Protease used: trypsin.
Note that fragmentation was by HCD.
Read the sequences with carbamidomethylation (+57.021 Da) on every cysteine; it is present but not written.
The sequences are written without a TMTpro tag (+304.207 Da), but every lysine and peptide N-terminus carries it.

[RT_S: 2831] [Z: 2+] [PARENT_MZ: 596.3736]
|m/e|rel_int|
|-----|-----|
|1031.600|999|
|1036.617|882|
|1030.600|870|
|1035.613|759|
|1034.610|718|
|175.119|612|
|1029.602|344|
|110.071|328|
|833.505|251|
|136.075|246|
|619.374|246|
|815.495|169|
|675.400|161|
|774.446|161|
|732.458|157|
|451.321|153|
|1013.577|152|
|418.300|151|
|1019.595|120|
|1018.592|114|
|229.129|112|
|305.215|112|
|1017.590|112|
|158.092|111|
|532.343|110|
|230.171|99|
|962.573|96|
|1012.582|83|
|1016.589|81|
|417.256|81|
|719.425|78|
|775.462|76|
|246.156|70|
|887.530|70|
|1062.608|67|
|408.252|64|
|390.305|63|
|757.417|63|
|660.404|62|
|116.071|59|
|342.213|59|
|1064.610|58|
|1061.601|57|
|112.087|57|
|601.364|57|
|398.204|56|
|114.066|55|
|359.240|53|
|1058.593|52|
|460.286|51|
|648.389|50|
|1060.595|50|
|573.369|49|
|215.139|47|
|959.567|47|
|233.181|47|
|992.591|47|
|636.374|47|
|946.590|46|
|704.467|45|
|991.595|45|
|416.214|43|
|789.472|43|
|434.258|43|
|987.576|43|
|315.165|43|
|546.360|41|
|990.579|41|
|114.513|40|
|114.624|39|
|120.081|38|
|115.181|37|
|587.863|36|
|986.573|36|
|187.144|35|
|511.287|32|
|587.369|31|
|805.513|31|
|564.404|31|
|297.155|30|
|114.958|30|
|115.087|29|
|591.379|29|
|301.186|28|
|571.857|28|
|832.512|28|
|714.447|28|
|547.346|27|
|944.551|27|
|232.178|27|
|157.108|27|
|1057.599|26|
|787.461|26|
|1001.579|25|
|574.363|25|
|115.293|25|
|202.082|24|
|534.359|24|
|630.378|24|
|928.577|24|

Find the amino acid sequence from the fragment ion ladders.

Neutral precursor mass: 1190.733 Da, from m/z 596.3736 at charge 2+.

Start at 19.018 (water plus a proton) and follow the y series from the C-terminus:
y1 175.119: +156.101 = R
y2 246.156: +71.037 = A
y3 359.240: +113.084 = L/I
y4 460.286: +101.046 = T
y5 573.369: +113.083 = L/I
y6 660.404: +87.035 = S
y7 774.446: +114.042 = N
Whole peptide (MH+) minus the last y ion: 417.29 = L/I with the terminal +304.21

The b series is read from the N-terminus and starts from a proton (1.007):
b1 418.300: +417.293 = L/I with the terminal +304.21
b2 532.343: +114.043 = N
b3 619.374: +87.031 = S
b4 732.458: +113.084 = L/I
b5 833.505: +101.047 = T
b6 946.590: +113.085 = L/I
(MH+ - H2O) less the final b ion: 227.14 = maybe A + R, or L/I + N, or Q + V; order not shown

The peptide matched here is LNSLTLAR; its mass is calculated as 1190.731 Da. The steps do not tell L from I, so the letters chosen there are not shown by the ladders.

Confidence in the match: 99%
Ion assignments:
112.087 → immonium R-NH3
157.108 → y1-H2O
158.092 → y1-NH3
175.119 → y1
229.129 → y2-NH3
246.156 → y2
297.155 → NSL-H2O internal
305.215 → whole tag
315.165 → NSL internal
342.213 → y3-NH3
359.240 → y3
390.305 → a1
416.214 → NSLT internal
418.300 → b1
460.286 → y4
532.343 → b2
573.369 → y5
587.369 → precursor-H2O^2
587.863 → precursor-NH3^2
591.379 → a3
601.364 → b3-H2O
619.374 → b3
660.404 → y6
704.467 → a4
714.447 → b4-H2O
732.458 → b4
757.417 → y7-NH3
774.446 → y7
805.513 → a5
815.495 → b5-H2O
833.505 → b5
928.577 → b6-H2O
946.590 → b6